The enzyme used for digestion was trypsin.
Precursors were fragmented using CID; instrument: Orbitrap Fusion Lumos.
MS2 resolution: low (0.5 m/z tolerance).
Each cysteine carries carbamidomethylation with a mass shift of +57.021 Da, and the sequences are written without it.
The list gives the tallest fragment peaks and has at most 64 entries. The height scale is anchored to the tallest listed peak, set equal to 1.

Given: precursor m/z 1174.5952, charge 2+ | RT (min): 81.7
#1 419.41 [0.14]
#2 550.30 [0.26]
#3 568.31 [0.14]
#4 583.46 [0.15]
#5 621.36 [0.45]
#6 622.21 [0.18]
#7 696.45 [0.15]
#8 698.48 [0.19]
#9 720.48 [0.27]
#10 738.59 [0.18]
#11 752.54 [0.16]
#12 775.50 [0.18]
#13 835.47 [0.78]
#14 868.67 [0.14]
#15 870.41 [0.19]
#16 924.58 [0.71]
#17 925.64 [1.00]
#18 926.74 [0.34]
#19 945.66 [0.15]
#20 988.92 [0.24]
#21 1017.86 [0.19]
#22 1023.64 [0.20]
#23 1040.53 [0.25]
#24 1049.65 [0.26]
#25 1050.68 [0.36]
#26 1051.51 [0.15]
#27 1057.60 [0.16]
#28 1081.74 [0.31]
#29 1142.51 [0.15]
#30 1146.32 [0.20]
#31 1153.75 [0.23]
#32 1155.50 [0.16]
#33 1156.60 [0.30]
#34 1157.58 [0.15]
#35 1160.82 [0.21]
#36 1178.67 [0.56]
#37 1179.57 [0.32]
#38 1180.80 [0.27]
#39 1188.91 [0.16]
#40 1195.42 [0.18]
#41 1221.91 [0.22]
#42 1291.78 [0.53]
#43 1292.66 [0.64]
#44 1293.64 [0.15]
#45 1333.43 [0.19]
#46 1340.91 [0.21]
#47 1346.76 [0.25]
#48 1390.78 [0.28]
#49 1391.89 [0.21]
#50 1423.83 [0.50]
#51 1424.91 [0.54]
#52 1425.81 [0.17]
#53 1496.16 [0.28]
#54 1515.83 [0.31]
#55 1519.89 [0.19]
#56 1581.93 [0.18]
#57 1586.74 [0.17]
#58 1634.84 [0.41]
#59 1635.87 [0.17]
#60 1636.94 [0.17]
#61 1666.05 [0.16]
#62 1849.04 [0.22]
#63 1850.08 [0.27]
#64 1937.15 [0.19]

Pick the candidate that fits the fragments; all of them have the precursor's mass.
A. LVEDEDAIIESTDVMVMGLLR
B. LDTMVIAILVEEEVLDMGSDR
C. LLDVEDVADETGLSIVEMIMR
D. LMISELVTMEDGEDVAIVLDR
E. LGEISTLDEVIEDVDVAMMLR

E, namely LGEISTLDEVIEDVDVAMMLR. For the b and y ions, the match counts are 1 for A, 0 for B, 2 for C, 0 for D and 14 for E.

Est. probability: 0.99
Interpreted peaks: y7 at 835.47 | y10 at 1178.67 | y11 at 1291.78 | y5 at 621.36 | y14 at 1634.84 | y10 iso1 at 1179.57 | y12 at 1390.78 | y16 iso1 at 1850.08 | y6 at 720.48 | y4 at 550.30 | y9 at 1049.65 | y16 at 1849.04 | y12 iso1 at 1391.89 | y13 at 1519.89 | y5 iso1 at 622.21 | y14 iso1 at 1635.87 | b10 at 1057.60 | b7-H2O at 696.45 | b6-H2O at 583.46 | y3 at 419.41